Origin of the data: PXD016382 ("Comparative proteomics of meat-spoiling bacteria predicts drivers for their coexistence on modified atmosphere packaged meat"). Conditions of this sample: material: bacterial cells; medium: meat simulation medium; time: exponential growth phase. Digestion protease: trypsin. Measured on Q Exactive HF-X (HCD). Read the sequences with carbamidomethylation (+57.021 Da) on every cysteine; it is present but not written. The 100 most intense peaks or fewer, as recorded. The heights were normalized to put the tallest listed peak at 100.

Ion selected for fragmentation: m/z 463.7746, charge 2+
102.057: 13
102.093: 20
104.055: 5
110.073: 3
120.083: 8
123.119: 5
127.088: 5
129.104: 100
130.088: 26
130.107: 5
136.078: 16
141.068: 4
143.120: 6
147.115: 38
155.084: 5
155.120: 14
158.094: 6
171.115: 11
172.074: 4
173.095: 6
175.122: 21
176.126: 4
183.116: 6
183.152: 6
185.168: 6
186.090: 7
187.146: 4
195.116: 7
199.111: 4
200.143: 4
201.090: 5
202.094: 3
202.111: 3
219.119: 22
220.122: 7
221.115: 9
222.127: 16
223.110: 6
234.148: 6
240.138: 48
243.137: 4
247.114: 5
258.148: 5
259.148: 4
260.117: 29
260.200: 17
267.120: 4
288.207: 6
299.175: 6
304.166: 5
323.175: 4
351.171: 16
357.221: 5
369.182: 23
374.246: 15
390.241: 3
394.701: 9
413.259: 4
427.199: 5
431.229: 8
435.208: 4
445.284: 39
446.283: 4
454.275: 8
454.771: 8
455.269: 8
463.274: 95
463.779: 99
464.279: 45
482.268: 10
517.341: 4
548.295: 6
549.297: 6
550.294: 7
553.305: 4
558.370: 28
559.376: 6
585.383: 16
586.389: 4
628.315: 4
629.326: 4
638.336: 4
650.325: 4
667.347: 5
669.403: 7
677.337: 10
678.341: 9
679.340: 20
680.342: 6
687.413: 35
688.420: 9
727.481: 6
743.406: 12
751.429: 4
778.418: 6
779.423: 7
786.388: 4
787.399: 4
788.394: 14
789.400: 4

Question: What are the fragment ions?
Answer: 129.104: y1-18, 463.779: p(2+), 240.138: b2, 464.279: p(2+) M+1, 445.284: y4, 147.115: y1, 687.413: y6, 558.370: y5, 130.088: y1-17, 369.182: b3, 260.200: y2, 351.171: b3-18, 222.127: b2-18, 374.246: y3, 102.057: imm. E, 482.268: b4, 688.420: y6 M+1, 454.771: p-18(2+), 455.269: p-18(2+) M+1, 454.275: a4, 669.403: y6-18, 299.175: LAN internal, 223.110: b2-17, 559.376: y5 M+1, 130.107: y1-18 M+1, 357.221: y3-17, 667.347: b6, 446.283: y4 M+1, 553.305: b5, 650.325: b6-17

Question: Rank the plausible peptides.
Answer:
1. [Gln->pyro-Glu]-QKELANLK: near certain

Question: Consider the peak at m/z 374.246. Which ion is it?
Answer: The identity of the m/z 374.246 peak is y3: the last 3 residues (NLK), charge 1+.